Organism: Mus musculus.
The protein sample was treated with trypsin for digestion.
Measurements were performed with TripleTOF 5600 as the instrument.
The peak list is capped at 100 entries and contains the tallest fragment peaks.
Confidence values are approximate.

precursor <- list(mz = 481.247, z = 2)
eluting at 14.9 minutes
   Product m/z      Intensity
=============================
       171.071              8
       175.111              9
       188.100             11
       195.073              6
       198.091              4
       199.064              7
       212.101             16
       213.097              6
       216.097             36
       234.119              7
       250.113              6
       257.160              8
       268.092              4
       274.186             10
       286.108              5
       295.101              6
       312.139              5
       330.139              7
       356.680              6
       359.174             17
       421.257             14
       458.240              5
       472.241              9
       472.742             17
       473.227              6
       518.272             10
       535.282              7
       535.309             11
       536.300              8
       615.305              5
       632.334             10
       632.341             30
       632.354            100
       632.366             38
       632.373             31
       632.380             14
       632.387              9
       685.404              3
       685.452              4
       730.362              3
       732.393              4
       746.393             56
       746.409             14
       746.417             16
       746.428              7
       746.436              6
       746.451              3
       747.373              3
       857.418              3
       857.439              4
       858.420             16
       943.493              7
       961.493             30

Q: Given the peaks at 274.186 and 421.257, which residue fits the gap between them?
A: The separation is 147.071, consistent with phenylalanine (F) at residue mass 147.068.

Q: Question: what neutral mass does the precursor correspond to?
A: Result 960.479 Da; calc: (m/z − 1.00728) × 2.

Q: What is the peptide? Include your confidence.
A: NTNPNFVR
Assignment confidence: 99%
Runners-up: none found

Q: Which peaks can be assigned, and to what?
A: 188.100 = a_2 | 212.101 = int. NP | 216.097 = b_2 | 257.160 = y_2-NH3 | 274.186 = y_2 | 330.139 = b_3 | 359.174 = int. PNF | 421.257 = y_3 | 458.240 = int. PNFV | 472.241 = precursor-H2O++ | 472.742 = precursor-NH3++ | 518.272 = y_4-NH3 | 535.309 = y_4 | 632.354 = y_5 | 746.393 = y_6

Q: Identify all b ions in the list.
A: b2 and b3.